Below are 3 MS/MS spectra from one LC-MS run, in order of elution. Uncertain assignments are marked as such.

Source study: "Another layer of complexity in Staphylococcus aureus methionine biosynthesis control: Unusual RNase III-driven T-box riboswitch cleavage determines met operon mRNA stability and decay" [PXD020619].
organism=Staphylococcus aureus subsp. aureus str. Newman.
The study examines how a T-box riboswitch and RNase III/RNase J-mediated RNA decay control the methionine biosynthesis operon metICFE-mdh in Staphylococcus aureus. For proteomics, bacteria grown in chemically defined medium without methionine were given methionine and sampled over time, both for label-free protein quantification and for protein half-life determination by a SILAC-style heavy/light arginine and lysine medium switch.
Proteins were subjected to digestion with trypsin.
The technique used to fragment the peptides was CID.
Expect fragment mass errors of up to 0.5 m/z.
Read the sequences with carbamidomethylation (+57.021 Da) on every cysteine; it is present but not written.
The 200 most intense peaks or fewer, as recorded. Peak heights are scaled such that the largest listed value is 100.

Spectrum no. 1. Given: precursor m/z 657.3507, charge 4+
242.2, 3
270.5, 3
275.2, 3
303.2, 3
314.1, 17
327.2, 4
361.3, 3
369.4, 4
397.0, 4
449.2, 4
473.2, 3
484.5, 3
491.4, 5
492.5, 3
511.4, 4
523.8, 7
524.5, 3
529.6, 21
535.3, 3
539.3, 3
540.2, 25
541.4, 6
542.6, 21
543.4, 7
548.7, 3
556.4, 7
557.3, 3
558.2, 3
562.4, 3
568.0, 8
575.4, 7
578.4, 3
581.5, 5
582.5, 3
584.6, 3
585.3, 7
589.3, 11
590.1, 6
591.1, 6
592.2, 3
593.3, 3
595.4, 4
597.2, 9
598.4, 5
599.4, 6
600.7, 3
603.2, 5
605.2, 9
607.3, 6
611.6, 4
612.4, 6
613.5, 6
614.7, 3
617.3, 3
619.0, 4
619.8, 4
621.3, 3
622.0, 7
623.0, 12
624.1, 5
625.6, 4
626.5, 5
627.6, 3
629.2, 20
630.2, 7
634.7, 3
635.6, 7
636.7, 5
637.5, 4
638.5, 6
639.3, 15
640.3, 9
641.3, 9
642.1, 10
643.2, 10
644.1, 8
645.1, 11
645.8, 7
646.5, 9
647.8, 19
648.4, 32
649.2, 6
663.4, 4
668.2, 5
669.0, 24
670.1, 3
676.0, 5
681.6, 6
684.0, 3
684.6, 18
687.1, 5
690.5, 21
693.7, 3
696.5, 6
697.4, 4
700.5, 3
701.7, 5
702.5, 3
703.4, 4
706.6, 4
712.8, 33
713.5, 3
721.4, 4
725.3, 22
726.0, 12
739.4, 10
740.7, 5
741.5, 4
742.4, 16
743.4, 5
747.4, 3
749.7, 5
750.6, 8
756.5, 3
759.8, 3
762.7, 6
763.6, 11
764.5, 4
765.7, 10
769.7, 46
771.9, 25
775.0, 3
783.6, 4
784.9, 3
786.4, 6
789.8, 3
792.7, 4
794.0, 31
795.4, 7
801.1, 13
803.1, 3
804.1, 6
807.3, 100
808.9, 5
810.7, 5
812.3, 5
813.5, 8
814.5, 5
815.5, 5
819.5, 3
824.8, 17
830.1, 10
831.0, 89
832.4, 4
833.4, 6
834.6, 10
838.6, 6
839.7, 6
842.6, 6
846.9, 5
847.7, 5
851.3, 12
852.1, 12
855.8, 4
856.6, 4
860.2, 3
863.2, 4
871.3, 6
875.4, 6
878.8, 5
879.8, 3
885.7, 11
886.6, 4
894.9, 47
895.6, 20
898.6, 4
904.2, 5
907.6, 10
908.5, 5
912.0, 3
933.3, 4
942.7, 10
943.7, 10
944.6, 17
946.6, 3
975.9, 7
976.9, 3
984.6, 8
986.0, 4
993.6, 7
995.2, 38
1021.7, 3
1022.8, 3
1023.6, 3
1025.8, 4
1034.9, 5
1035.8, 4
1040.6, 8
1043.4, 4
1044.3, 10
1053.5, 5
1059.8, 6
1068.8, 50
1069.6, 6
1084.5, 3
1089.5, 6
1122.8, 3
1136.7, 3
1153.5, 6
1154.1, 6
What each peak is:
314.1 → y(2) +ER[+10.0083]
540.2 → y(4) +PE
641.3 → y(5) +T
742.4 → y(6) +T
813.5 → y(7) +A
669.0 → y(11)²⁺
794.0 → y(13)²⁺ +HI
851.3 → y(14)²⁺ +D
894.9 → y(15)²⁺ +S
597.2 → y(15)³⁺
944.6 → y(16)²⁺ +V
995.2 → y(17)²⁺ +T
1068.8 → y(18)²⁺ +F
712.8 → y(18)³⁺
769.7 → y(20)³⁺ +GI
807.3 → y(21)³⁺ +L
831.0 → y(22)³⁺ +A
491.4 → b(5)
739.4 → b(7) +FT
838.6 → b(8) +V
589.3 → b(11)²⁺ +SDH
629.2 → b(17)³⁺
1044.3 → b(19)²⁺ +TT
984.6 → b(18)-H2O²⁺
725.3 → y(12)²⁺ or y(6)-NH3
907.6 → b(16)²⁺ or b(9)-H2O
541.4 → y(4)+i
743.4 → y(6)+i
Peptide call: K[+8.0142]ALGIFTVSDHILR[+10.0083]DEATTPEER[+10.0083] (99%)
From protein: Purine nucleoside phosphorylase DeoD-type (deoD, A0A0H3K9T7); Organism: Staphylococcus aureus; Precursor neutral mass: 2625.374 Da

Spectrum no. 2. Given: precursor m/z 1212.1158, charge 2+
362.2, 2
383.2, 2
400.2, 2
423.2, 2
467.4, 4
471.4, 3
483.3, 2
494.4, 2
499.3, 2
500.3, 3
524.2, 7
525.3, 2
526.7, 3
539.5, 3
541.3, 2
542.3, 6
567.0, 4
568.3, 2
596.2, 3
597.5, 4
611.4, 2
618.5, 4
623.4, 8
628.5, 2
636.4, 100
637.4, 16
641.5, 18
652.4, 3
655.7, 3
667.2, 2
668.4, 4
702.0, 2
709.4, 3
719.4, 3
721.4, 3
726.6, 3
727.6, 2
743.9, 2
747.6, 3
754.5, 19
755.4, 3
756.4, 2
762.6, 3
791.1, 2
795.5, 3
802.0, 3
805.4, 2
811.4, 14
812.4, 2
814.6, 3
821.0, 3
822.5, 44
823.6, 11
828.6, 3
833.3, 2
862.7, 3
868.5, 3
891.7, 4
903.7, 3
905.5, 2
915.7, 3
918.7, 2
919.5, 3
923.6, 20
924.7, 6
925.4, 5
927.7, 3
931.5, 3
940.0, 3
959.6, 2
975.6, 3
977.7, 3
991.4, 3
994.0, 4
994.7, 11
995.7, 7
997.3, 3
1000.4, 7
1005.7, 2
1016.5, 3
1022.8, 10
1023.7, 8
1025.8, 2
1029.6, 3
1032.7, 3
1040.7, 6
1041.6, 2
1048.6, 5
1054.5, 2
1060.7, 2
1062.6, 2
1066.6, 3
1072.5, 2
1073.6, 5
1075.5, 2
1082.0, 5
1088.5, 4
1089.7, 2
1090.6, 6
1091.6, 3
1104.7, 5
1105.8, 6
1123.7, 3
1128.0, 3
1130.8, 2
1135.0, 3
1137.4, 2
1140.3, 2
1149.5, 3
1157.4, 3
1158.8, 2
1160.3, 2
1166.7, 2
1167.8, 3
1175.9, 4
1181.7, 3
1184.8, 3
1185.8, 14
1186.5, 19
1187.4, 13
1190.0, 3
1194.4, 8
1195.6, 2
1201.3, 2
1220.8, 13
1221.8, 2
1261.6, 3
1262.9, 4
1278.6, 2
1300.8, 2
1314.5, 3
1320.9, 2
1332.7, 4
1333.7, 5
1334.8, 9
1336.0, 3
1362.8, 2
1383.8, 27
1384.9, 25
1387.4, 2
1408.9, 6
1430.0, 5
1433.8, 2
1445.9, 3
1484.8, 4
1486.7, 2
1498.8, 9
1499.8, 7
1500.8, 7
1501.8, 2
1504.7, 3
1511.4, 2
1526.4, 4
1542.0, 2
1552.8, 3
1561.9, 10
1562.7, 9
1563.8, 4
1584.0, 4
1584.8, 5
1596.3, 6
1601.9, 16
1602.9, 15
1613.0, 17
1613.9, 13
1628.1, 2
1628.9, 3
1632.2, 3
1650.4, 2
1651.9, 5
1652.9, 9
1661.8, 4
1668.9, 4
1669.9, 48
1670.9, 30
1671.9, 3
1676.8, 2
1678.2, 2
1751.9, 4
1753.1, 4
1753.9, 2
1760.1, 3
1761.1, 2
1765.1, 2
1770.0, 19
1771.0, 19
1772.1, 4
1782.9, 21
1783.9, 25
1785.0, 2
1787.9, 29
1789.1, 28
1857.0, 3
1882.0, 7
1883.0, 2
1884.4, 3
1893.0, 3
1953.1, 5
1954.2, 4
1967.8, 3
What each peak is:
539.5 → y(5)
636.4 → y(6) +P
822.5 → y(7) +W
923.6 → y(8) +T
994.7 → y(9) +A
1123.7 → y(10) +E
1220.8 → y(11) +P
1383.8 → y(12) +Y
1498.8 → y(13) +D
1613.0 → y(14) +N
1669.9 → y(15) +G
1782.9 → y(16) +L
1882.0 → y(17) +V
1953.1 → y(18) +A
471.4 → b(4)
641.5 → b(6) +AV
754.5 → b(7) +L
811.4 → b(8) +G
1040.7 → b(10) +ND
1300.8 → b(12) +YP
1500.8 → b(14) +EA
1601.9 → b(15) +T
1787.9 → b(16) +W
618.5 → y(6)-H2O
1651.9 → y(15)-H2O
1652.9 → y(15)-NH3
623.4 → b(6)-H2O
1185.8 → b(11)-H2O
1584.8 → b(15)-NH3
1770.0 → b(16)-H2O
726.6 → a(7)
637.4 → y(6)+i
755.4 → b(7)+i
812.4 → b(8)+i
823.6 → y(7)+i
924.7 → y(8)+i
995.7 → y(9)+i
1041.6 → b(10)+i
1221.8 → y(11)+i
1384.9 → y(12)+i
1499.8 → y(13)+i
1501.8 → b(14)+i
1602.9 → b(15)+i
1613.9 → y(14)+i
1670.9 → y(15)+i
1783.9 → y(16)+i
1789.1 → b(16)+i
1883.0 → y(17)+i
1954.2 → y(18)+i
Peptide call: EIEVAVLGNDYPEATWPGEVVK[+8.0142] (99%)
From protein: D-alanine--D-alanine ligase (ddl, A6QIS7); Organism: Staphylococcus aureus; Precursor neutral mass: 2422.217 Da

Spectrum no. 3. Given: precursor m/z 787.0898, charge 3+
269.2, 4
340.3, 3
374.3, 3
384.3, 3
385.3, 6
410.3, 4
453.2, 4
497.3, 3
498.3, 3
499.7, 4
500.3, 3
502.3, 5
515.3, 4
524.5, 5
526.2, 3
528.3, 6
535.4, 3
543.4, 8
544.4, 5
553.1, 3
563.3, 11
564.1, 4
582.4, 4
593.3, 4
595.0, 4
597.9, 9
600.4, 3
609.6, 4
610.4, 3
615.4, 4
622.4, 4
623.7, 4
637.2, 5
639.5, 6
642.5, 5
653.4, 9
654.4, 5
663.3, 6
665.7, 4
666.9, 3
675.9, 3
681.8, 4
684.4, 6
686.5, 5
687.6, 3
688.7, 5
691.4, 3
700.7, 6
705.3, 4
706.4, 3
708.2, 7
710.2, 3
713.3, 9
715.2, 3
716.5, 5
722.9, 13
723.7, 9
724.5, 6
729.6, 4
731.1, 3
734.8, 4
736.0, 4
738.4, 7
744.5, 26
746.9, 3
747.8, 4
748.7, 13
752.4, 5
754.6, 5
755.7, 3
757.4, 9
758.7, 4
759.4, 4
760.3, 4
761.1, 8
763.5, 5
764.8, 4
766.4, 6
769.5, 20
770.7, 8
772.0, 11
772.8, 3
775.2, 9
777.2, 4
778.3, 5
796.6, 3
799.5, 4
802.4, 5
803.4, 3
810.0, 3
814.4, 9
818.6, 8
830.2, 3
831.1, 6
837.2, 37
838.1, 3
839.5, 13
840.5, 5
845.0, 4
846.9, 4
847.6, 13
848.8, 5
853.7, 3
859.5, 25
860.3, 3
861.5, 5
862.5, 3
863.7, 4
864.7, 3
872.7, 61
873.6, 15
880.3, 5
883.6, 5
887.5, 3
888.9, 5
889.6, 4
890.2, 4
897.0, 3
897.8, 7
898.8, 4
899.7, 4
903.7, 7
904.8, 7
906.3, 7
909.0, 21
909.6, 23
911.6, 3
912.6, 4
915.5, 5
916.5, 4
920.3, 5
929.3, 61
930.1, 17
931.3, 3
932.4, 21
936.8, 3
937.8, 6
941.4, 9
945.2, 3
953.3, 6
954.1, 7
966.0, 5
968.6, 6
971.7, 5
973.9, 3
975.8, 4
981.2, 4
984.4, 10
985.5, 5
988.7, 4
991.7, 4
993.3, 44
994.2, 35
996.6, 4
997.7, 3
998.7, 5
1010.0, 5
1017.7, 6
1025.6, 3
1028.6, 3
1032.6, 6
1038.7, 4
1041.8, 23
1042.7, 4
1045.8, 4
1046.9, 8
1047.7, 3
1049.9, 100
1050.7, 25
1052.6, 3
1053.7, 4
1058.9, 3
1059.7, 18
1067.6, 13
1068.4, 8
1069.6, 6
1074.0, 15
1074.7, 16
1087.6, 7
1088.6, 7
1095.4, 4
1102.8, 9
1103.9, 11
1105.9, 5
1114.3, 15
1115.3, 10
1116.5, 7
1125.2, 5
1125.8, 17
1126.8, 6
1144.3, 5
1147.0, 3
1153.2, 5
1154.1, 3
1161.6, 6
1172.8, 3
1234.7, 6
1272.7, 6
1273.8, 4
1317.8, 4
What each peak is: none made
Peptide call: unassigned
Precursor neutral mass: 2358.248 Da